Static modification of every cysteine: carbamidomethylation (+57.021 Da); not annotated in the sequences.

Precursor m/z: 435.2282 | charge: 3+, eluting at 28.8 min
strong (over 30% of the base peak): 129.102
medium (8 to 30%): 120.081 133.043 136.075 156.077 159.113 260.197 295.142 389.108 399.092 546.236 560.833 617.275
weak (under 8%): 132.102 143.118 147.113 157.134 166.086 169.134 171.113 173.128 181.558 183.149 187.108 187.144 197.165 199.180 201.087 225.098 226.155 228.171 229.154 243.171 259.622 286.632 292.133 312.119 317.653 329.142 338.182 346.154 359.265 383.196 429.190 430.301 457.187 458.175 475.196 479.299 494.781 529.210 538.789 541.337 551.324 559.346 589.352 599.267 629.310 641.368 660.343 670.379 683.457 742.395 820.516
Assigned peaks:
y(1)	132.102
y(2)	260.197
y(3)	359.265
y(4)	430.301
y(5)	559.346
b(3)	346.154
b(4)	475.196
b(5)	546.236
b(6)	617.275
y(2)-NH3	243.171
y(5)-H2O	541.337
y(6)-NH3	670.379
b(4)-H2O	457.187
b(4)-NH3	458.175
b(5)-NH3	529.210
b(6)-H2O	599.267
a(1)	133.043
Best candidate: CGKEAAQEAVKL
Assignment confidence: 99%
Molecular formula: C54H94N16O19S
Theoretical neutral mass: 1302.6602 Da
Precursor error: +2.0 ppm
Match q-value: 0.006
Protein: Heterogeneous nuclear ribonucleoprotein R (HNRNPR, O43390)
Residues: 214-225
Organism: Homo sapiens
Precursor neutral mass: 1302.663 Da
Order not shown by the fragments: C1-K3

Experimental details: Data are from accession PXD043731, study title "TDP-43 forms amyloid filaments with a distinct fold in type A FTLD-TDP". The sample derives from Homo sapiens. Digestion: chymotrypsin. The spectra come from Orbitrap Eclipse, and fragmentation was by HCD.